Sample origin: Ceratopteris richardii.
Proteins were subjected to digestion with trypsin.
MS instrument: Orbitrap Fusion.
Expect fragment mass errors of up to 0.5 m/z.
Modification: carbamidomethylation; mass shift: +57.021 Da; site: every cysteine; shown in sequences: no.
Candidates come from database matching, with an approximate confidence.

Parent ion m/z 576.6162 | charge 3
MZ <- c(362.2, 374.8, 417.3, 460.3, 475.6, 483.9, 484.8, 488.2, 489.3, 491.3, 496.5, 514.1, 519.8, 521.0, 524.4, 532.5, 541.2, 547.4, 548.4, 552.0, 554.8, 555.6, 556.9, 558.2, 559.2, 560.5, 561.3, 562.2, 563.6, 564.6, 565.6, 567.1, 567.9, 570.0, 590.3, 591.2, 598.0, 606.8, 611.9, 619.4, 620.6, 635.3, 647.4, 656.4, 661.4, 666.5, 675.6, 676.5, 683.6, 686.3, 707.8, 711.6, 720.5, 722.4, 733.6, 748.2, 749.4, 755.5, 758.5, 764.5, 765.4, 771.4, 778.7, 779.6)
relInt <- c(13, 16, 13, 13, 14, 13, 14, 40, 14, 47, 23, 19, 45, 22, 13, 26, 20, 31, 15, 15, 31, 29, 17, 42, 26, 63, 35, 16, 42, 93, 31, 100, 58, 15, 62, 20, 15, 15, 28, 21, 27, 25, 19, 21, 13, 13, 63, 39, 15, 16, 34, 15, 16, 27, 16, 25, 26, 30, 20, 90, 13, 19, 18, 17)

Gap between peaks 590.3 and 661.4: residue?
gap=71.1; residue=alanine (A); residue mass=71.0

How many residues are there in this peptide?
16 residues in total.

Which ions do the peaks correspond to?
362.2 -> y3; 491.3 -> y4; 570.0 -> b11 2+; 590.3 -> y5; 591.2 -> y5 13C; 619.4 -> b12 2+; 661.4 -> y6; 707.8 -> y13 2+; 748.2 -> y7 or b14 2+; 764.5 -> y14 2+

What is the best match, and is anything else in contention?
SLLSASEYESAVEQSK
Match confidence: confident, 99%

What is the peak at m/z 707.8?
Peak m/z 707.8 -> y13 2+: the last 13 residues (SASEYESAVEQSK), charge 2+.

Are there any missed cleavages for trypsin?
No.

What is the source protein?
Glycine cleavage system H protein (KP509_01G108100, A0A8T2VPK7), residues 140 to 155.